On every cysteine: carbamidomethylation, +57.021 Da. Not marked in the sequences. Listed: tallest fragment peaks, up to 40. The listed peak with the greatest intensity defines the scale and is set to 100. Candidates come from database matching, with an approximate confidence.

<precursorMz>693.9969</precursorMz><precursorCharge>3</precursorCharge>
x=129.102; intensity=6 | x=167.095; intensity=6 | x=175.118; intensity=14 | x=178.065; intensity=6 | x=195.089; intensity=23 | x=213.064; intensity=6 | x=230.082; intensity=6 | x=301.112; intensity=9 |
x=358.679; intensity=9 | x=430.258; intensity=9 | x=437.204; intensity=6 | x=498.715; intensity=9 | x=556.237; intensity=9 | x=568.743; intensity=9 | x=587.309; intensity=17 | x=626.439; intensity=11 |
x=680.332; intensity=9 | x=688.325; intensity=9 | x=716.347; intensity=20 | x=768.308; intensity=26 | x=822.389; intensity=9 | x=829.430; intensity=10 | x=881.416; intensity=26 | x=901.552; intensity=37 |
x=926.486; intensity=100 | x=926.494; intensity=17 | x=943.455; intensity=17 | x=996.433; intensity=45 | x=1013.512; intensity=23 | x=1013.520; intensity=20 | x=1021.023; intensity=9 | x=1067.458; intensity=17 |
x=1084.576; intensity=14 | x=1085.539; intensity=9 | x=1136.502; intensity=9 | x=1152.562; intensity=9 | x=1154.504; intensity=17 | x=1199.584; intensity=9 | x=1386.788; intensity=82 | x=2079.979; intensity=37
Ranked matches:
- GHLEESDLDASPIEQFHR, probability 99%
Modifications: none
Mass error: +1.5 ppm
Matched intensity: 62%
Backbone bonds with an ion: 11 of 17
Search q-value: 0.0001
Observed mass: 2078.969 Da
Stretches of unproven order: G1-H2, L3-E4, E5-D7, Q15-H17
Peaks accounted for: 167.095 (a2), 175.118 (y1), 195.089 (b2), 358.679 (y5++), 498.715 (b9++), 568.743 (b11-H2O++), 587.309 (y4), 688.325 (precursor-NH3+++), 716.347 (y5), 768.308 (b7), 822.389 (y14++), 829.430 (y6), 881.416 (b8), 926.486 (y7), 943.455 (y16++), 996.433 (b9), 1013.520 (y8), 1067.458 (b10), 1136.502 (b11-H2O), 1154.504 (b11), 1199.584 (y10), 2079.979 (precursor)

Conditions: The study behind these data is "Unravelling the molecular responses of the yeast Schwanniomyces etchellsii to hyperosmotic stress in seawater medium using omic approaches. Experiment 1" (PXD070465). Sample conditions: organism: Schwanniomyces etchellsii; strain: CECT 11406; material: yeast cells. Proteins were subjected to digestion with trypsin. The experiment used TripleTOF 6600+ as its mass spectrometer.